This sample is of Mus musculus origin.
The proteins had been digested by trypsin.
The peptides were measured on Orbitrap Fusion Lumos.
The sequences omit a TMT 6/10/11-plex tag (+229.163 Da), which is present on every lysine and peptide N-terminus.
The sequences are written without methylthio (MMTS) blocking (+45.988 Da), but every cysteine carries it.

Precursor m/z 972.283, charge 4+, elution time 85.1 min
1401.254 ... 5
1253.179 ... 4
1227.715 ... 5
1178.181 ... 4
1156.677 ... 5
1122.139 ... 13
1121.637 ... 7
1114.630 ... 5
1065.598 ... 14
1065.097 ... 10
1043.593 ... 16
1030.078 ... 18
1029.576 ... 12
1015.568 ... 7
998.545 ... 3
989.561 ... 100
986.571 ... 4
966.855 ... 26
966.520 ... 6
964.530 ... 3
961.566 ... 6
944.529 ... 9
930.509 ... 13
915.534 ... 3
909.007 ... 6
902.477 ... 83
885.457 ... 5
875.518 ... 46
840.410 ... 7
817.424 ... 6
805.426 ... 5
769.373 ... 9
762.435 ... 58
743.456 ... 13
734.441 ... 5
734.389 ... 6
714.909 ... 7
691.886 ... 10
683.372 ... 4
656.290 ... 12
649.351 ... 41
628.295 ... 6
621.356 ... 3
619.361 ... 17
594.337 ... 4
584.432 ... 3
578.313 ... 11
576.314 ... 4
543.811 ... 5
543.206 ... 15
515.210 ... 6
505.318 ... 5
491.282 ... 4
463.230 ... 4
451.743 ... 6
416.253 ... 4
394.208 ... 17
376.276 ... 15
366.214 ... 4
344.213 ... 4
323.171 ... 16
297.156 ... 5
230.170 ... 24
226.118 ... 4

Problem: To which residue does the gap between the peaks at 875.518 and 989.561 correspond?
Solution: gap=114.043; residue=asparagine (N); residue mass=114.043

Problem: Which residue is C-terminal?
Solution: K, lysine.

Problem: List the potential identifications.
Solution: NFSAIINPPQACILAIGASEDKLIPADNEK - 99%

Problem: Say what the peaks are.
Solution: 226.12 -> int(PQ) | 230.17 -> cleaved tag | 297.16 -> int(PQA) | 323.17 -> int(PPQ) | 344.21 -> b1 | 376.28 -> y1 | 394.21 -> y5-H2O++ | 451.74 -> y6++ | 491.28 -> b2 | 505.32 -> y2 | 543.21 -> int(PPQAC) | 578.31 -> b3 | 584.43 -> int(KLI) | 619.36 -> y3 | 621.36 -> a4 | 649.35 -> b4 | 656.29 -> int(PPQACI) | 734.39 -> y4 | 734.44 -> a5 | 743.46 -> y9++ | 762.44 -> b5 | 805.43 -> y5 | 875.52 -> b6 | 885.46 -> y6-NH3 | 902.48 -> y6 | 909.01 -> y12++ | 944.53 -> y13++ | 961.57 -> a7 | 964.53 -> y14-NH3++ | 966.52 -> y23+++ | 989.56 -> b7 | 998.55 -> y7-NH3 | 1015.57 -> y7 | 1029.58 -> y15++ | 1030.08 -> y15++ M+1 | 1065.10 -> y16++ | 1065.60 -> y16++ M+1 | 1121.64 -> y17++ | 1122.14 -> y17++ M+1 | 1178.18 -> y18++

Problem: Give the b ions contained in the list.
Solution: b1, b2, b3, b4, b5, b6 and b7.